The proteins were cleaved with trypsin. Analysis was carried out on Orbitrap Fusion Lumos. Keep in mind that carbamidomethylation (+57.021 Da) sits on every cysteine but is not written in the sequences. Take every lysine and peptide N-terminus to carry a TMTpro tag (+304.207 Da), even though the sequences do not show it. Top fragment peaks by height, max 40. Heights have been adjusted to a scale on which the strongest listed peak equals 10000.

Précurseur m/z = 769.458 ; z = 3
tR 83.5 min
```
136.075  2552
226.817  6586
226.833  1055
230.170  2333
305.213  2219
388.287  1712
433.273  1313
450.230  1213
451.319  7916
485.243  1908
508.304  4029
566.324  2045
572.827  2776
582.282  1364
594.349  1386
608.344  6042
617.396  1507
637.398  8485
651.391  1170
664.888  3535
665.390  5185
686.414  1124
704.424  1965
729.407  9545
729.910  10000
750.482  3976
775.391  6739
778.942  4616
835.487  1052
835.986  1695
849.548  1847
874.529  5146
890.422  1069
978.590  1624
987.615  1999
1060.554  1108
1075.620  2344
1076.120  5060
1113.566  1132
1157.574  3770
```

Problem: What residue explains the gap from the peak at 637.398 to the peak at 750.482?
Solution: Gap 113.084: leucine or isoleucine (L/I), residue mass 113.084.

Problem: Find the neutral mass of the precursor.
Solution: Computed: 2305.352 Da. Method: (m/z − 1.00728) × 3.

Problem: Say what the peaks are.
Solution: 451.32 = y1 | 637.40 = y2 | 750.48 = y3 | 849.55 = y4 | 978.59 = y5 | 508.30 = b3(2+) | 572.83 = b4(2+) | 608.34 = b5(2+) | 664.89 = b6(2+) | 729.41 = b7(2+) | 778.94 = b8(2+) | 835.49 = b9(2+) | 987.62 = a3 | 136.08 = Imm-Y | 305.21 = cleaved tag | 665.39 = b6(2+) isotope | 729.91 = b7(2+) isotope | 835.99 = b9(2+) isotope

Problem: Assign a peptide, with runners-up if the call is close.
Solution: KYDEAIEVLWK, probability 0.99
Another precursor seems to contribute: QIASLGIYPAVDPLDSTSR (3+, m/z 769.75): 450.23 = y4 | 617.40 = b3 | 704.42 = b4 | 775.39 = y7 | 874.53 = b6 | 890.42 = y8 | 1157.57 = y11